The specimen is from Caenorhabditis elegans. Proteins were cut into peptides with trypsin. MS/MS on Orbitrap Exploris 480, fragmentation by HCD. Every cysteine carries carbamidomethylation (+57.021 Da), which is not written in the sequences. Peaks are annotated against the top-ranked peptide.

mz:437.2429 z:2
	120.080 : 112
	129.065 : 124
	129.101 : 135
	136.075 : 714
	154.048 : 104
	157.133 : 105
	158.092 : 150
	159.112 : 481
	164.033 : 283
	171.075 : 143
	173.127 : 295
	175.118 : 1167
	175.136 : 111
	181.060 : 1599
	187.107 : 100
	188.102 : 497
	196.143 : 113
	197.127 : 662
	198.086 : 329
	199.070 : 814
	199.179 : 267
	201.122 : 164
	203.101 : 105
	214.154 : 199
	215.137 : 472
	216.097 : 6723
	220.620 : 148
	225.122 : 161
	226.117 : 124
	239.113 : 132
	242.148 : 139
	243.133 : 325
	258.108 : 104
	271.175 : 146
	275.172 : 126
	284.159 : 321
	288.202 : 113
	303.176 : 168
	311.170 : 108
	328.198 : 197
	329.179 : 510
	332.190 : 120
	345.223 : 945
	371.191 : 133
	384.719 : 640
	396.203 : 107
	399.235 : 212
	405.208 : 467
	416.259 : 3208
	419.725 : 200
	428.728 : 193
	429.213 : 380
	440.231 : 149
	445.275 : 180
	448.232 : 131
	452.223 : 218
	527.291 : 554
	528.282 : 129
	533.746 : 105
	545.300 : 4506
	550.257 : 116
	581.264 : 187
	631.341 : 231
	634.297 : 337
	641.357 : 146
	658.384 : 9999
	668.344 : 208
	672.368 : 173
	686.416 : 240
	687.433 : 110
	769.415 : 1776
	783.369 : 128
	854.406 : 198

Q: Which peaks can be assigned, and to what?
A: 175.118 is y1 | 288.202 is y2 | 345.223 is y3 | 416.259 is y4 | 545.300 is y5 | 658.384 is y6 | 216.097 is b2 | 329.179 is b3 | 158.092 is y1-NH3 | 271.175 is y2-NH3 | 328.198 is y3-NH3 | 399.235 is y4-NH3 | 527.291 is y5-H2O | 641.357 is y6-NH3 | 769.415 is y7-NH3 | 384.719 is y7-H2O 2+ | 198.086 is b2-H2O | 199.070 is b2-NH3 | 311.170 is b3-H2O | 188.102 is a2 | 428.728 is parent-NH3 2+ | 129.065 is AG internal | 214.154 is QL-CO internal | 215.137 is LE-CO internal | 225.122 is LE-H2O internal | 242.148 is QL internal | 243.133 is LE internal | 258.108 is EAG internal | 371.191 is QLE internal

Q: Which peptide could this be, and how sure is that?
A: SQLEAGIR (99%)

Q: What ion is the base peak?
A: mz=658.384; ion=y6; description=the last 6 residues (LEAGIR), charge 1+

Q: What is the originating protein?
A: Kinetochore protein ndc-80 (ndc-80, Q17635), residues 551 to 558.

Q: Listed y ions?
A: y1, y2, y3, y4, y5 and y6.

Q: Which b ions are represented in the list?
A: b2 and b3.